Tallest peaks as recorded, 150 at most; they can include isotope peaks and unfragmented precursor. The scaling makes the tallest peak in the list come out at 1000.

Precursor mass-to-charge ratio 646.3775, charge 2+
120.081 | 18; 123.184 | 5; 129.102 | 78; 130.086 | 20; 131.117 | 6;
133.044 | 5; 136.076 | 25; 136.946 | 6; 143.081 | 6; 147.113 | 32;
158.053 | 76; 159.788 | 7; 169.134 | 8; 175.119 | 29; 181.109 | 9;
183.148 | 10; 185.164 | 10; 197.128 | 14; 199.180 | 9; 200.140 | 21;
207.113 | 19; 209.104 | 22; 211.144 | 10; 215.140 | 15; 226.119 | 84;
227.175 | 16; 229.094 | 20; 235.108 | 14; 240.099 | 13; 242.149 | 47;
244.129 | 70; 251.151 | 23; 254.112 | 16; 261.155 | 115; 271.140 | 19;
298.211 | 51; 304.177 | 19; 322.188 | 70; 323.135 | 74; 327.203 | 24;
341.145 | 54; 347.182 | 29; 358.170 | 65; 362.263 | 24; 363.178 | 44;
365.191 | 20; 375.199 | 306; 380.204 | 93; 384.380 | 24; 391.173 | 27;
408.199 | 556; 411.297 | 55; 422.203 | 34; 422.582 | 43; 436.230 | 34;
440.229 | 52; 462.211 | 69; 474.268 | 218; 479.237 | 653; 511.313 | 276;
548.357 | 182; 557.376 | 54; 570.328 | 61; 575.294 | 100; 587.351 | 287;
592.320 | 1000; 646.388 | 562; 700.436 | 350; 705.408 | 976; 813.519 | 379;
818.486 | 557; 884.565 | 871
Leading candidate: [+43.0058]-NLHALILVNNK, probability 90%
Theoretical neutral mass: 1290.7408 Da; Precursor error: -0.3 ppm; Protein match: Decorin (DCN, P07585); Protein positions: 106-116; Organism: Homo sapiens; Measured neutral mass: 1290.740 Da; Residues the ladder does not order: none
Peak annotations:
y1 147.113
y2 261.155
y3 375.199
y4 474.268
y5 587.351
y6 700.436
y7 813.519
y8 884.565
y9++ 511.313
b1 158.053
b2 271.140
b3 408.199
b4 479.237
b5 592.320
b6 705.408
b7 818.486
y1-H2O 129.102
y1-NH3 130.086
y2-NH3 244.129
y3-NH3 358.170
y5-NH3 570.328
b2-NH3 254.112
b3-NH3 391.173
b4-NH3 462.211
b5-NH3 575.294
a3 380.204
internal HA-CO 181.109
internal LI-CO 199.180
internal HA 209.104
internal LI 227.175
internal NN 229.094
internal LH 251.151
internal ALI 298.211
internal LHA 322.188
internal LVN 327.203
internal ALIL 411.297

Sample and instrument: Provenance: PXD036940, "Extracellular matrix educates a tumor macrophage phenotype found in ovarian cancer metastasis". Sample origin: Homo sapiens. Sample details: clinical group: ovarian cancer metastasis; extract: ECM enrichment, urea solubilization, trypsin digest. For digestion, trypsin was used. Recorded on Q Exactive.